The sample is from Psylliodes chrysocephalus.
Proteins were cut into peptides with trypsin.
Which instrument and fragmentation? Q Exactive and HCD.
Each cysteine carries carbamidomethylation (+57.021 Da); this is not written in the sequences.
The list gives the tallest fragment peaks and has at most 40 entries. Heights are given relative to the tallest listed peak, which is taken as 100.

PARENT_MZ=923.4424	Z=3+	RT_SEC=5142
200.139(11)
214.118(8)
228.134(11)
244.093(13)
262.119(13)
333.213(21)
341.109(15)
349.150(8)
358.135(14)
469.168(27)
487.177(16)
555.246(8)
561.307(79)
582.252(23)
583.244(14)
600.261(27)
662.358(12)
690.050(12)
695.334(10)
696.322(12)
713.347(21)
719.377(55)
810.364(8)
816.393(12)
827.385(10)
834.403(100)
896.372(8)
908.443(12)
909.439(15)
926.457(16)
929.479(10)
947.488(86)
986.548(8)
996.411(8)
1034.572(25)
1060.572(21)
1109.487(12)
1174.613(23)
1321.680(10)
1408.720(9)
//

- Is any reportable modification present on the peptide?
  No, none.

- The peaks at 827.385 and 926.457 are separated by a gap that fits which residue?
  The gap comes to 99.072. The residue that fits is valine (V), residue mass 99.068.

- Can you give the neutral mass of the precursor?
  2767.305 Da = 3 × (m/z − 1.00728).

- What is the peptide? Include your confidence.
  ENDQLLNVDGDFSFNLLDGTPMSVK
Posterior probability: 99%

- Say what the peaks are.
  333.213 (y3 +SVK); 561.307 (y5 +PM); 662.358 (y6 +T); 719.377 (y7 +G); 834.403 (y8 +D); 947.488 (y9 +L); 1060.572 (y10 +L); 1174.613 (y11 +N); 1321.680 (y12 +F); 1408.720 (y13 +S); 244.093 (b2 +EN); 487.177 (b4 +DQ); 600.261 (b5 +L); 713.347 (b6 +L); 827.385 (b7 +N); 926.457 (b8 +V); 816.393 (y8-H2O); 929.479 (y9-H2O); 341.109 (b3-H2O); 469.168 (b4-H2O); 582.252 (b5-H2O); 695.334 (b6-H2O); 696.322 (b6-NH3); 810.364 (b7-NH3); 908.443 (b8-H2O); 909.439 (b8-NH3); 200.139 (internal-LN-CO); 214.118 (internal-NV); 228.134 (internal-LN); 262.119 (internal-FN); 349.150 (internal-SFN); 358.135 (internal-NDQ)

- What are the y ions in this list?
  y3, y5, y6, y7, y8, y9, y10, y11, y12 and y13.